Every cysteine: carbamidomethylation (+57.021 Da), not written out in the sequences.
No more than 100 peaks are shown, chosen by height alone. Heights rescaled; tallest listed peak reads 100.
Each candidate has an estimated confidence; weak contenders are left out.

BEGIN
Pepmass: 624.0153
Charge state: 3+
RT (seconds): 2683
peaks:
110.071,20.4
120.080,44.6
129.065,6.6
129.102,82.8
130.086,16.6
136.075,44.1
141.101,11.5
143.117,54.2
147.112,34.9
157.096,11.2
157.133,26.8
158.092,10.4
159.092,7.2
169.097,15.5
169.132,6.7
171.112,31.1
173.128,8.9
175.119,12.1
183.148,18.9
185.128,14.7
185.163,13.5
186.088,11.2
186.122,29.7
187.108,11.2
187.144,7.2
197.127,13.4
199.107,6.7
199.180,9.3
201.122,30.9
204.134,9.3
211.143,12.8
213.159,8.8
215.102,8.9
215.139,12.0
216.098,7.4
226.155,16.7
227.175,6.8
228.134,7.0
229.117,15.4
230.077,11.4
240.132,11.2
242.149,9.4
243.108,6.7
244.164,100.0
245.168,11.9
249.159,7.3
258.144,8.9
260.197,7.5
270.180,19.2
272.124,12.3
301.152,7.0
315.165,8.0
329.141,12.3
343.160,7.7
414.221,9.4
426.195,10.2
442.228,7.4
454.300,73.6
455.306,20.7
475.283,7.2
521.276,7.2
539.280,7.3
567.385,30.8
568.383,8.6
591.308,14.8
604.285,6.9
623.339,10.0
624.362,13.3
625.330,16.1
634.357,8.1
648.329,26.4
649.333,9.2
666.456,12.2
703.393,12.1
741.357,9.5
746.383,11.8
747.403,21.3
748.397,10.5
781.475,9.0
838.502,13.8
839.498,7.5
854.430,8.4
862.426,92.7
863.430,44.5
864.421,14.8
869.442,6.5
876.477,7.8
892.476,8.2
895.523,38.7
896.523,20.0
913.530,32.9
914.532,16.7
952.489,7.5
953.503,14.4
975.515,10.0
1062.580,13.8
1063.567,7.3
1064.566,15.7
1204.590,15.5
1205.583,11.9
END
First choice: unidentified

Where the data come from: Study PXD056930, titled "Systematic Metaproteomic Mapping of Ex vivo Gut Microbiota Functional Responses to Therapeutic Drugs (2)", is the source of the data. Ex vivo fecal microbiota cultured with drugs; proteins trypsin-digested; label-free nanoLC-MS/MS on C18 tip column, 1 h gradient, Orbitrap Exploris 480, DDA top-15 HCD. Recorded for this sample: organism: human gut metagenome; material: feces (ex vivo cultured gut microbiota). The protease used was trypsin. The spectra come from Orbitrap Exploris 480, and fragmentation was by HCD.